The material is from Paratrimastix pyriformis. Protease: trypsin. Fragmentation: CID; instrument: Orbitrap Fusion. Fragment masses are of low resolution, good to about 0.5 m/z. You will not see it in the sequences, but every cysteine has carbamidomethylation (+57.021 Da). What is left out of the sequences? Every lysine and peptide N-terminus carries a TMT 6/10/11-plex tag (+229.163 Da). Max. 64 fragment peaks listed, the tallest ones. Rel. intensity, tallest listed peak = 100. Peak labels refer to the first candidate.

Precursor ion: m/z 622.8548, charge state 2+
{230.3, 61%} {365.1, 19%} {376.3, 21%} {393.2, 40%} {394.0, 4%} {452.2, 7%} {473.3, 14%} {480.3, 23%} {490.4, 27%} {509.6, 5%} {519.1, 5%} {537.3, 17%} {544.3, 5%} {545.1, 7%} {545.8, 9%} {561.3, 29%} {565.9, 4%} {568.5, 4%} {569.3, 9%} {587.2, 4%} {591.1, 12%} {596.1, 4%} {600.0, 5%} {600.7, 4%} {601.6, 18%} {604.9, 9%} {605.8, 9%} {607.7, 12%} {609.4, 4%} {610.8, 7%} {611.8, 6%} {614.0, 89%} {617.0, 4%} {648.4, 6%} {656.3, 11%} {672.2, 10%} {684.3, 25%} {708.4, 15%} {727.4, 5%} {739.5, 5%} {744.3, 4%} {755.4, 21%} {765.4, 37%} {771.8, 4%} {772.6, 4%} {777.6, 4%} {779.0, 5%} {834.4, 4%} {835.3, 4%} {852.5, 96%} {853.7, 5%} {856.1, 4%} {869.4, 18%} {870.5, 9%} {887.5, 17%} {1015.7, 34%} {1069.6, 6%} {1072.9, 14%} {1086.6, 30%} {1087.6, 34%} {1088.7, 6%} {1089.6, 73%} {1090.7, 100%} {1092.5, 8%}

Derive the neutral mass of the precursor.
Taking the proton mass 1.00728 off the m/z and then multiplying by 2 gives 1243.695 Da.

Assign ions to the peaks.
y(1) +K = 376.3, y(2) +N = 490.4, y(3) +A = 561.3, y(4) +F = 708.4, y(5) +G = 765.4, y(6) +S = 852.5, b(1) +Y = 393.2, b(2) +S = 480.3, b(3) +G = 537.3, b(4) +F = 684.3, b(5) +A = 755.4, b(6) +N = 869.4, y(2)-NH3 = 473.3, y(3)-NH3 = 544.3, y(6)-H2O = 834.4, a(1) = 365.1, a(2) = 452.2, a(5) = 727.4, parent-H2O(2+) = 614.0, b(6) 13C = 870.5

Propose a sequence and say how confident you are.
YSGFANK (prob. 99%)